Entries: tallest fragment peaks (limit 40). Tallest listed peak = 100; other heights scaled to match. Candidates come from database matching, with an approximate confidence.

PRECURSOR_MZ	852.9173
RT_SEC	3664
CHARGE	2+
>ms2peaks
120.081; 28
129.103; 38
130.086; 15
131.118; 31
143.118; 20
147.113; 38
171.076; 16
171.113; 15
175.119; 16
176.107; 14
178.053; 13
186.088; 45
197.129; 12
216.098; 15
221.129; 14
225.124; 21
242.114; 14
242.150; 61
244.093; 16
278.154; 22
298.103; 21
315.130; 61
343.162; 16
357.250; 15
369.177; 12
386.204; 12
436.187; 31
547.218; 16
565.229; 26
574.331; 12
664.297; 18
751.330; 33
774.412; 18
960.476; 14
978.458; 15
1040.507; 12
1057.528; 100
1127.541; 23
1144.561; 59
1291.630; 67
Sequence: ANEVFSPGEAEVTQAR (prob. 0.99)
PTMs: none; Elemental formula: C72H113N21O27; Error: +5.0 ppm; Bond coverage: 9 of 15
Identified fragments:
* 120.08 = immonium F
* 175.12 = y1
* 186.09 = b2
* 216.10 = NE-CO internal
* 242.11 = SPG internal
* 244.09 = NE internal
* 298.10 = b3-NH3
* 315.13 = b3
* 343.16 = NEV internal
* 574.33 = y5
* 774.41 = y7
* 960.48 = y9
* 1040.51 = y10-NH3
* 1057.53 = y10
* 1127.54 = y11-NH3
* 1144.56 = y11
* 1291.63 = y12

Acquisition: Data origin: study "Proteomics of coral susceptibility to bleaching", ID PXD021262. Experimental condition: organism: Montipora capitata; material: coral tissue and skeletal matrix. Peptides were generated by digestion with trypsin. The instrument in this experiment was Q Exactive; ions were fragmented by HCD.